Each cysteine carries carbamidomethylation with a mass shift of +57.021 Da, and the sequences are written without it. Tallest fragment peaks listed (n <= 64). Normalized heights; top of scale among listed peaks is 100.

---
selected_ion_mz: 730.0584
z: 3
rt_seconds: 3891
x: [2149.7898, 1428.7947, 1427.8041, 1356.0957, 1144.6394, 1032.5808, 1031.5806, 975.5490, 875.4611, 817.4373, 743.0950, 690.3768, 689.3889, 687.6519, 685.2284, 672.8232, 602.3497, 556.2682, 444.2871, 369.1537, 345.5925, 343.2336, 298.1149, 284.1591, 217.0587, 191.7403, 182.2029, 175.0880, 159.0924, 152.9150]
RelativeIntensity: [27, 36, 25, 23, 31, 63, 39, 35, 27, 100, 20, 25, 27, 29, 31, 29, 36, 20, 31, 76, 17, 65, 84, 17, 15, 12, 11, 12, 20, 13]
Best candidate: [+43.0058]-ANSATTATPSVLTIQSSATPVK, very likely
Bonds covered: 8 of 21
Species: Homo sapiens
Neutral mass: 2187.153 Da
Annotated peaks: internal-PSV at 284.1591, b3-H2O at 298.1149, y3 at 343.2336, b4-H2O at 369.1537, y4 at 444.2871, y6 at 602.3497, y7 at 689.3889, y8 at 817.4373, y10 at 1031.5806, y11 at 1144.6394, y14 at 1427.8041

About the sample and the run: Taxon: Homo sapiens. Recorded for this sample: strain: U2OS; extract: His10-SUMO-2 conjugate purification (denaturing). Digestion enzyme: trypsin. Frag. method: HCD.